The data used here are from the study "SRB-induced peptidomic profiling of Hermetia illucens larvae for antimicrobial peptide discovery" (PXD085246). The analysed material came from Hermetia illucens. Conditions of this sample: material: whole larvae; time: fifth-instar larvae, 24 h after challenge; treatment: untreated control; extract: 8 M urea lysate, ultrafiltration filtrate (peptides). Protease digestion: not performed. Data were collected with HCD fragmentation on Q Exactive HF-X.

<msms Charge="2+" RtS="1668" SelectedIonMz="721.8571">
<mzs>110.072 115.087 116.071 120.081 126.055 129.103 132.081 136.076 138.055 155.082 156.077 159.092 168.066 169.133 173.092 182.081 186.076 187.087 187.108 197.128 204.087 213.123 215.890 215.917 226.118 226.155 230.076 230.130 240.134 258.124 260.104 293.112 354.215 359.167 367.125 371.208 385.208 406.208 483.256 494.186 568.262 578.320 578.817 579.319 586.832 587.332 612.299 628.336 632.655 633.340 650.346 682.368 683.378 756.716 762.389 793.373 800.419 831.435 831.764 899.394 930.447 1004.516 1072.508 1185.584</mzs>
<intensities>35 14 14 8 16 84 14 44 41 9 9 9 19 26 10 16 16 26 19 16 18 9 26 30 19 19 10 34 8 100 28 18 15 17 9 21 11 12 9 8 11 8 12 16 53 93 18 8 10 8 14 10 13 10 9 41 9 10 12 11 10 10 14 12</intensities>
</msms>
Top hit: AWIAAHPQKEEY (confident, 99%)
Error: +0.4 ppm
Explained intensity: 32%
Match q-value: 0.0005
Protein: Pupal cuticle protein Edg-78E (HERILL_LOCUS13156, A0A7R8V1D0)
Species: Hermetia illucens
Residues the ladder does not order: A1-W2, A4-H6, P7-Q8, K9-E11
Marked peaks: 110.072 = immonium H, 136.076 = immonium Y, 159.092 = immonium W, 182.081 = y1, 230.130 = a2, 258.124 = b2, 293.112 = y2-H2O, 354.215 = int PQK, 371.208 = b3, 483.256 = int PQKE, 568.262 = y4, 612.299 = int PQKEE, 650.346 = b6, 793.373 = y6, 1072.508 = y9, 1185.584 = y10